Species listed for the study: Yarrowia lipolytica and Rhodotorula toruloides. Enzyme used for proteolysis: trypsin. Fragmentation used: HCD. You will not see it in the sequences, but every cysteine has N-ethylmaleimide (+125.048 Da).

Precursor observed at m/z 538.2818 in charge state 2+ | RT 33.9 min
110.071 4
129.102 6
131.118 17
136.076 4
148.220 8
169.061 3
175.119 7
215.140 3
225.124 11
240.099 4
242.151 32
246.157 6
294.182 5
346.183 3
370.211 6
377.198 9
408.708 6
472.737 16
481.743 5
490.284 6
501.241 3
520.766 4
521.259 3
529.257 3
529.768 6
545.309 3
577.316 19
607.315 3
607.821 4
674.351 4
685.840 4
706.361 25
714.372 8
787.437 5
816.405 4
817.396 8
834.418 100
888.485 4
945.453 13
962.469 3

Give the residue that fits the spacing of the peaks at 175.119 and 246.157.
The gap comes to 71.038. The residue that fits is alanine (A), residue mass 71.037.

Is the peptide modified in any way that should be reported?
No, there is none to report.

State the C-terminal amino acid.
Arginine, R.

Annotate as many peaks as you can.
ion	m/z
y1 +R	175.119
y2 +A	246.157
y3 +M	377.198
y4 +L	490.284
y5 +S	577.316
y6 +E	706.361
y7 +Q	834.418
y8 +Q	962.469
y8²⁺	481.743
b2 +LQ	242.151
b3 +Q	370.211
y7-H2O	816.405
y7-NH3	817.396
y7-H2O²⁺	408.708
y8-NH3	945.453
y8-H2O²⁺	472.737
b2-NH3	225.124
parent-NH3²⁺	529.768

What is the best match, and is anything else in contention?
LQQESLMAR, high
Another precursor seems to contribute: TSTLELQER/2 at m/z 538.78, with y4 545.309, y5 674.351, y6 787.437, y7 888.485